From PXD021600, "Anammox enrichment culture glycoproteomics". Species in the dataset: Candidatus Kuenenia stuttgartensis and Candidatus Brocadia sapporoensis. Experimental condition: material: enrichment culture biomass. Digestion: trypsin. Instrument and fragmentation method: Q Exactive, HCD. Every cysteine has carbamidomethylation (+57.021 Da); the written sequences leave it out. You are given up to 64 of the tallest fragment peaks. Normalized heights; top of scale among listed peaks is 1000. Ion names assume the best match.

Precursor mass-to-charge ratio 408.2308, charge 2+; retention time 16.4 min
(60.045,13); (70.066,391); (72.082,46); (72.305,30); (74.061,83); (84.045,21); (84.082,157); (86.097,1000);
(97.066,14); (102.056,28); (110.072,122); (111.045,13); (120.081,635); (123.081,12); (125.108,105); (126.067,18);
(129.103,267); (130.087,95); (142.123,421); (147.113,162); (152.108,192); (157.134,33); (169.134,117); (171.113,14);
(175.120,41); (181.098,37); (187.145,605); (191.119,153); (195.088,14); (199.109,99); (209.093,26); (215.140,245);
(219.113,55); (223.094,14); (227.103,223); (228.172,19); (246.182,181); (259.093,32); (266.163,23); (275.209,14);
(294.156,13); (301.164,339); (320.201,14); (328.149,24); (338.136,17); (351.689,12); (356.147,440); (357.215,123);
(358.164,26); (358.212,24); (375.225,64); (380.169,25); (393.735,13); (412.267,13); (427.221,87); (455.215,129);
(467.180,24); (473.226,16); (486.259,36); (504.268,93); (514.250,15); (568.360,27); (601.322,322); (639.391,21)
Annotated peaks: 86.097 Imm-L/I; 187.145 a2+; 356.147 PEE internal; 70.066 Imm-P; 301.164 y5++; 601.322 y5+; 129.103 y1-H2O+; 215.140 b2+; 227.103 PE internal; 246.182 y2+; 147.113 y1+; 84.082 Imm-K-NH3; 455.215 PEEV internal; 357.215 y3-H2O+; 199.109 TP internal; 130.087 y1-NH3+; 504.268 y4+; 74.061 Imm-T; 375.225 y3+; 72.082 Imm-V; 181.098 TP-H2O internal; 486.259 y4-H2O+; 259.093 EE internal; 102.056 Imm-E; 209.093 PE-H2O internal; 358.164 EEV internal; 328.149 TPE internal; 84.045 Imm-E-H2O; 228.172 y2-H2O+; 338.136 PEE-H2O internal; 171.113 TP-CO internal; 351.689 y6++
Potential peptides: {"LTPEEVK": "99%"}
Modified residues: none
Chemical formula: C36H62N8O13
Calculated mass: 814.4436 Da
Matched intensity: 70%
Bond coverage: 6 of 6
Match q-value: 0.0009